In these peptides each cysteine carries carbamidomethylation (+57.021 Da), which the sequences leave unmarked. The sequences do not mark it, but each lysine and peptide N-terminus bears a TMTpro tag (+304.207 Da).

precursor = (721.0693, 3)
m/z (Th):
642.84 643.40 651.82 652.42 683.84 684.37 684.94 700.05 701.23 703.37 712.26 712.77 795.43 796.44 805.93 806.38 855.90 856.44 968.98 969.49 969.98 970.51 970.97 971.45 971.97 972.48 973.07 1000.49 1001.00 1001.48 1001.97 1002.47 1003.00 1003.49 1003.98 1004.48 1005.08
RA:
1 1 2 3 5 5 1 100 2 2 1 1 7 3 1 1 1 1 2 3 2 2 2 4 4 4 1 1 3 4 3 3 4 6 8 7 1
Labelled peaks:
795.43 → y4
796.44 → y4 isotope
Candidate: M[Oxidation]VYYGKPSCK
How sure: 0.90
Mods: oxidation on M1
Chemical formula: C79[13C]21H160N16[15N]6O25S2
Theoretical neutral mass: 2160.1893 Da
Precursor error: -1.5 ppm
Matched intensity: 5%
Backbone bonds with an ion: 1 of 9
Residues the ladder does not order: M1-K6, P7-K10

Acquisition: The sample is from Homo sapiens. Conditions of this sample: strain: Ramos; material: cells; extract: streptavidin enrichment of probe-labelled proteins (protein-directed ABPP); method: TMT multiplex, MS3, Orbitrap; multiplexed conditions: DMSO or competitors FWG-1A, FWG-1B, FWG-2A, FWG-2B (50 µM, 3 h) followed by alkyne probes FWG-3A, FWG-3B, FWG-4A, FWG-4B (10 µM, 1 h); fraction: 10. Protease used: trypsin. For these spectra the fragmentation method was CID. Low-resolution MS/MS; allow 0.5 m/z on fragment masses.